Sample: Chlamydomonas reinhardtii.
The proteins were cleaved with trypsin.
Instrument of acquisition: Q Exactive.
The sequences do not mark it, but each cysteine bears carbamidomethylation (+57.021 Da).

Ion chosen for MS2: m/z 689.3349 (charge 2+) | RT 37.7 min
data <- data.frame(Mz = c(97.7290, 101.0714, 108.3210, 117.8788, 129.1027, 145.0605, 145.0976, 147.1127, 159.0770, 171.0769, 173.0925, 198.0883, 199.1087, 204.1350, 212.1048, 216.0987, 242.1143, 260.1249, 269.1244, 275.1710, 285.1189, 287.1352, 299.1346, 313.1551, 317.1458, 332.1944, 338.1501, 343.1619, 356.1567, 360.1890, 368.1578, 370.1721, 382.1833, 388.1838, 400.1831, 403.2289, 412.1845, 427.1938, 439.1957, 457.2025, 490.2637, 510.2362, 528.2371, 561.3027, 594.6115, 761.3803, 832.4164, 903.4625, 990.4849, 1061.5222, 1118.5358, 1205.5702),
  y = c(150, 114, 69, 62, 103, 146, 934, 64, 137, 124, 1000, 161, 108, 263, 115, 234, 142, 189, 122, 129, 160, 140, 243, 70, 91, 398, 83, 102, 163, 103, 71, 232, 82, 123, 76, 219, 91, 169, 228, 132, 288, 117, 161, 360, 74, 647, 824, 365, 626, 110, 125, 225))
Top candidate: TASGASAAAEASAGAGK
Chance of being right: 99%
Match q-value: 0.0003 | Protein match: Uncharacterized protein (CHLRE_10g428350v5, A0A2K3D9N2) | Position in protein: 130-146
Peaks accounted for: 129.1027 (y1-H2O), 145.0605 (int(SG)), 145.0976 (a2), 147.1127 (y1), 159.0770 (int(AS)), 173.0925 (b2), 198.0883 (int(ASG-H2O)), 204.1350 (y2), 216.0987 (int(ASG)), 242.1143 (b3-H2O), 260.1249 (b3), 275.1710 (y3), 287.1352 (int(ASGA)), 299.1346 (b4-H2O), 317.1458 (b4), 332.1944 (y4), 343.1619 (int(AAAE)), 360.1890 (a5), 370.1721 (b5-H2O), 388.1838 (b5), 403.2289 (y5), 457.2025 (b6-H2O), 490.2637 (y6), 528.2371 (b7-H2O), 561.3027 (y7), 761.3803 (y9), 832.4164 (y10), 903.4625 (y11), 990.4849 (y12), 1061.5222 (y13), 1118.5358 (y14), 1205.5702 (y15)